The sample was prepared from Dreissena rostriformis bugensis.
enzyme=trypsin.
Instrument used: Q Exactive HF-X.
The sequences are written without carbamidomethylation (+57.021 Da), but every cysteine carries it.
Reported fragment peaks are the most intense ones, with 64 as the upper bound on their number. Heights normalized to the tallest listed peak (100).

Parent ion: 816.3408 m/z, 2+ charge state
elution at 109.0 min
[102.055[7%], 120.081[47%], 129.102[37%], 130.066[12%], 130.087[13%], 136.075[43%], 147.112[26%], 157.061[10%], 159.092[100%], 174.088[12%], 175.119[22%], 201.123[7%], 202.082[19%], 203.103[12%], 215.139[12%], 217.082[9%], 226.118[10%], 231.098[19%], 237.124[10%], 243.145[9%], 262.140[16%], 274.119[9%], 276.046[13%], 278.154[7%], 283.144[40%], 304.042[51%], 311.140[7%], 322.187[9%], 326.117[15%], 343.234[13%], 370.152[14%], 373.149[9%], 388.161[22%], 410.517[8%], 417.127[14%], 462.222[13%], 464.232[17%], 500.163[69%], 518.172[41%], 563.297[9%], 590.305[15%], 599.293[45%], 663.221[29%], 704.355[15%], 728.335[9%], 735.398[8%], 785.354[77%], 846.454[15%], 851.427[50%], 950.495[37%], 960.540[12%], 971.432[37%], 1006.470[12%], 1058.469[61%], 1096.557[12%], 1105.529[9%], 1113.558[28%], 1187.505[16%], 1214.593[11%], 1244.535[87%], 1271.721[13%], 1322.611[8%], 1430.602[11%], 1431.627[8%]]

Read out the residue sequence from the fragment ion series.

The 2+ precursor ion, m/z 816.3408, has neutral mass 1630.667 Da.

The y ladder begins at 19.018 (water plus a proton) and is read from the C-terminus:
y1 175.119: +156.101 = R
y2 322.187: +147.068 = F
y ion 599.293: +277.106 = maybe N + Y; order not shown
y ion 728.335: +129.042 = E
y ion 785.354: +57.019 = G
y ion 971.432: +186.078 = W
y ion 1058.469: +87.037 = S
y ion 1187.505: +129.036 = E
y ion 1244.535: +57.030 = G
y ion 1430.602: +186.067 = W
Whole peptide (MH+) minus the last y ion: 201.07 = maybe N + S; order not shown

The b series goes from the N-terminus, and its starting value is a proton (1.007):
b2 202.082: +201.075 = maybe N + S; order not shown
b3 388.161: +186.079 = W

Putting the steps together: [201.075]WGESWGE[277.106]FR. This is not a full sequence.

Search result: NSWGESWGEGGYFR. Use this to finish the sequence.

201.075: NS, 201.075 by calculation
277.106: GGY, 277.106 by calculation
Total: 1630.680 Da calculated, 1630.667 Da from the precursor.

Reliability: fairly high
Peak annotations:
  102.055 Imm-E
  120.081 Imm-F
  136.075 Imm-Y
  159.092 Imm-W
  174.088 a2
  175.119 y1
  202.082 b2
  217.082 ES internal
  274.119 SW internal
  283.144 YF-CO internal
  311.140 YF internal
  322.187 y2
  370.152 b3-H2O
  373.149 WGE internal
  388.161 b3
  599.293 y5
  728.335 y6
  785.354 y7
  971.432 y8
  1058.469 y9
  1187.505 y10
  1244.535 y11
  1430.602 y12